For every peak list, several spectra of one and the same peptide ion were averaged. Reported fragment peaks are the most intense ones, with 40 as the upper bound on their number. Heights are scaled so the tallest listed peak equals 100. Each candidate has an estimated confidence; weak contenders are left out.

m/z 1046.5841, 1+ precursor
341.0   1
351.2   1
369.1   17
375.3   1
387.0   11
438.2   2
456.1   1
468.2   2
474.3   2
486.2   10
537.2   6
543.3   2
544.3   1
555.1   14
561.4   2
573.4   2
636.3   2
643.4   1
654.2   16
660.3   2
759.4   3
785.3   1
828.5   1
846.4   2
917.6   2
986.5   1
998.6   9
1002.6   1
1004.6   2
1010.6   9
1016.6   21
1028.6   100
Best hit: [Acetyl]-SASVVSVISR, probability 0.99
Calculated mass: 1045.5768 Da
Fragment annotation:
341.0   1 "n/a"
351.2   1 "n/a"
369.1   17 "n/a"
375.3   1 "n/a"
387.0   11 "b4"
438.2   2 "n/a"
456.1   1 "n/a"
468.2   2 "n/a"
474.3   2 "n/a"
486.2   10 "b5"
537.2   6 "n/a"
543.3   2 "n/a"
544.3   1 "n/a"
555.1   14 "b6-H2O"
561.4   2 "y5"
573.4   2 "n/a"
636.3   2 "n/a"
643.4   1 "n/a"
654.2   16 "b7-H2O"
660.3   2 "n/a"
759.4   3 "y7"
785.3   1 "n/a"
828.5   1 "n/a"
846.4   2 "y8"
917.6   2 "y9"
986.5   1 "n/a"
998.6   9 "n/a"
1002.6   1 "n/a"
1004.6   2 "n/a"
1010.6   9 "n/a"
1016.6   21 "n/a"
1028.6   100 "precursor-H2O"

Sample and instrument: Species: Rattus norvegicus. Fragmentation by CID. Fragments were measured at unit resolution, so match them within 0.5 m/z.